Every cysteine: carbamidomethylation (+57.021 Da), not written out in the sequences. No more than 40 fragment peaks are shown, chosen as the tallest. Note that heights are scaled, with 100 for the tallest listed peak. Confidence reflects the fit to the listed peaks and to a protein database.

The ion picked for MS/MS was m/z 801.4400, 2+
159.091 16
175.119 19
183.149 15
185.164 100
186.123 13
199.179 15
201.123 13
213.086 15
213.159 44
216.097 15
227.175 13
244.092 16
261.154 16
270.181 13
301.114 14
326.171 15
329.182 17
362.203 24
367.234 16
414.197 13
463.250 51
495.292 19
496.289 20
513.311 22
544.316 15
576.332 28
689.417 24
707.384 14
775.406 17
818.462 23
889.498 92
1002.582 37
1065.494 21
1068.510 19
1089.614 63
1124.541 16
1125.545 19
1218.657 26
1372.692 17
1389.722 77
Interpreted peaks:
  261.154 y2+
  362.203 y3+
  463.250 y4+
  576.332 y5+
  689.417 y6+
  818.462 y7+
  889.498 y8+
  1002.582 y9+
  1089.614 y10+
  1218.657 y11+
  1389.722 y13+
  213.159 b2+
  270.181 b3+
  1372.692 y13-NH3+
  185.164 a2+
  199.179 internal LL-CO
  201.123 internal SI
  216.097 internal TN
  227.175 internal LL
  244.092 internal NE
  301.114 internal GNE
  414.197 internal LGNE
Candidate: VLGNESIAELLTTNK
Est. probability: 0.99
Modifications: none | Formula: C69H120N18O25 | Theoretical neutral mass: 1600.8672 Da | Precursor mass error: -1.1 ppm | Intensity explained: 70% | Bond coverage: 12 of 14 | Neutral mass: 1600.865 Da

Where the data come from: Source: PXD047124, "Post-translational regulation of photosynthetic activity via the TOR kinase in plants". The sample is from Nicotiana benthamiana. Experimental condition: material: leaf; treatment: biotin labelling; time: 2 h; extract: streptavidin enrichment of biotinylated proteins. Proteins were digested with trypsin. Measured on Q Exactive (HCD).